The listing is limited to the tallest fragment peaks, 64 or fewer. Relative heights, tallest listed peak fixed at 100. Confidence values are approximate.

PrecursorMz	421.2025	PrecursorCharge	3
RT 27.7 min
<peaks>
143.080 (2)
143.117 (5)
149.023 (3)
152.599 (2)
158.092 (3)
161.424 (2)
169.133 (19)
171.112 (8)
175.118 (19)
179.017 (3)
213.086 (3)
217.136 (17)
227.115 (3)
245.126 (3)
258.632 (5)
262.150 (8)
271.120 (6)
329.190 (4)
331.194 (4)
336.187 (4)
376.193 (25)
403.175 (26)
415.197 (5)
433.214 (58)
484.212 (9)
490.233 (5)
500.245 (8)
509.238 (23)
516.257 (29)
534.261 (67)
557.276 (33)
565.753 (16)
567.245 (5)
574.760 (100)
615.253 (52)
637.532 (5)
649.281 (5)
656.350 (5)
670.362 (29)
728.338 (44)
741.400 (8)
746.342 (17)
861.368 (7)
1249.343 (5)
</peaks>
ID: IMRDPDTGNSR - 99%
Calculated monoisotopic mass: 1260.5881 Da; Precursor mass error: -1.9 ppm; Cleavages seen: 9 of 10; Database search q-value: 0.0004; Measured neutral mass: 1260.586 Da
Peak identities: 574.760 y(10)^2, 534.261 y(5), 433.214 y(4), 728.338 b(6), 516.257 b(4), 403.175 int MRD, 376.193 y(3), 509.238 y(9)^2, 175.118 y(1), 217.136 a(2), 746.342 y(7), 565.753 y(10)-H2O^2, 484.212 int RDPD, 262.150 y(2), 861.368 y(8), 415.197 b(7)^2, 258.632 b(4)^2, 245.126 y(2)-NH3, 213.086 int DP, 158.092 y(1)-NH3

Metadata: The specimen is from Arabidopsis thaliana. Protease used: trypsin.